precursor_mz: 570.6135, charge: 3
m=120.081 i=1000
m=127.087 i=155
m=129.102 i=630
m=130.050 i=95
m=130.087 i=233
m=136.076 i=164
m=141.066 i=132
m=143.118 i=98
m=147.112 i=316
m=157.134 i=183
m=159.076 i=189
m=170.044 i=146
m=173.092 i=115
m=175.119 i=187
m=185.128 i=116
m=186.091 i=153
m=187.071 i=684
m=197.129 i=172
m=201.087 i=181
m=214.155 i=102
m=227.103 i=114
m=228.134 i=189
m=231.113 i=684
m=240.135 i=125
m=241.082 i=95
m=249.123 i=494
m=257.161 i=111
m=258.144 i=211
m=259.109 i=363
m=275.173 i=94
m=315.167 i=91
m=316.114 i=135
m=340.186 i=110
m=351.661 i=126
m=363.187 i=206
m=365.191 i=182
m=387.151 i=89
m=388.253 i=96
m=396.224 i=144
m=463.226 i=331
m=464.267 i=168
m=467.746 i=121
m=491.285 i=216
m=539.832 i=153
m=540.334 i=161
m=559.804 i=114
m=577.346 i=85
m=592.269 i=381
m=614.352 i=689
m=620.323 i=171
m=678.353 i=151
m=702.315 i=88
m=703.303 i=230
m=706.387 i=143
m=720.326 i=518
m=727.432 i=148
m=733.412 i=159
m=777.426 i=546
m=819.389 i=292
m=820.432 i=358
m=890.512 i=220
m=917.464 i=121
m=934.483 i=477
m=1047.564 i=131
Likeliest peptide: EFGEEALNSLEKSEK (99%)
Modified residues: none; Formula: C73H116N18O29; Monoisotopic mass: 1708.8156 Da; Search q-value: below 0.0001; Source protein: Nudix hydrolase domain-containing protein (DPMN_008342, A0A9D4MZ36); Taxon: Dreissena polymorpha
Peak annotations: 147.11 y1, 363.19 y3, 491.29 y4, 620.32 y5, 733.41 y6, 820.43 y7, 934.48 y8, 467.75 y8++, 1047.56 y9, 559.80 y10++, 129.10 y1-H2O, 130.09 y1-NH3, 258.14 y2-H2O, 173.09 y3-H2O++, 917.46 y8-NH3, 259.11 b2-H2O, 249.12 a2, 315.17 int LNS, 316.11 int GEE, 387.15 int GEEA, 120.08 Imm-F
Apparently also in the isolation window: VGAHVLEAIVQESNSR (3+, m/z 570.31): 175.12 y1, 228.13 b3, 365.19 b4, 463.23 y4, 577.35 b6, 592.27 y5, 706.39 b7, 720.33 y6, 777.43 b8, 819.39 y7, 890.51 b9

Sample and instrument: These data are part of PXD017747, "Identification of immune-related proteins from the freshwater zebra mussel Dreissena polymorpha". Sample species: Dreissena polymorpha. Proteins were subjected to digestion with trypsin. Source instrument: Q Exactive HF.